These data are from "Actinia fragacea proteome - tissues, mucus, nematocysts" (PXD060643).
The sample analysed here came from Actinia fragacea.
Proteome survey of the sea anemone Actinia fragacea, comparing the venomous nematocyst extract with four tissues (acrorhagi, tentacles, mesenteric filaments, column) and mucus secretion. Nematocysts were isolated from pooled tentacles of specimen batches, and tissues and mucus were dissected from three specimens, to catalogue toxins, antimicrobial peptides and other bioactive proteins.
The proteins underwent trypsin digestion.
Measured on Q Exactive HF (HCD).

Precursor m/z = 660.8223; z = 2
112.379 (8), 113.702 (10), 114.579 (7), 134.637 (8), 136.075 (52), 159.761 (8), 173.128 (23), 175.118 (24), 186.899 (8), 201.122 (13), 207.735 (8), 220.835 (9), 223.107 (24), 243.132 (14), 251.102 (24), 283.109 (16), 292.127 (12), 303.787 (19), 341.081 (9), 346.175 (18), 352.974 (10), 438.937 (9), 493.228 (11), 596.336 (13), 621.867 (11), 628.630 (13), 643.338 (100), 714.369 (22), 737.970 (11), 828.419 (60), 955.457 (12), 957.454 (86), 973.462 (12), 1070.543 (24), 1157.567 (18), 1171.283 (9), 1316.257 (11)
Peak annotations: 136.075 -> immonium Y, 173.128 -> internal SI-CO, 175.118 -> y1, 201.122 -> internal SI, 223.107 -> a2, 243.132 -> internal IE, 251.102 -> b2, 346.175 -> b3-H2O, 493.228 -> b4, 643.338 -> y5, 714.369 -> y6, 828.419 -> y7, 957.454 -> y8, 1070.543 -> y9, 1157.567 -> y10
Match: YSIENAPEIER, almost certain, 99%
Mods: none
Monoisotopic mass: 1319.6357 Da
Share of listed intensity explained: 69%
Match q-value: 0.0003
Protein: Peptidyl-glycine alpha-amidating monooxygenase B-like isoform X1 (LOC116290559, A0A6P8HEP5)
Location: 270-280
Termini: one end was not made by the enzyme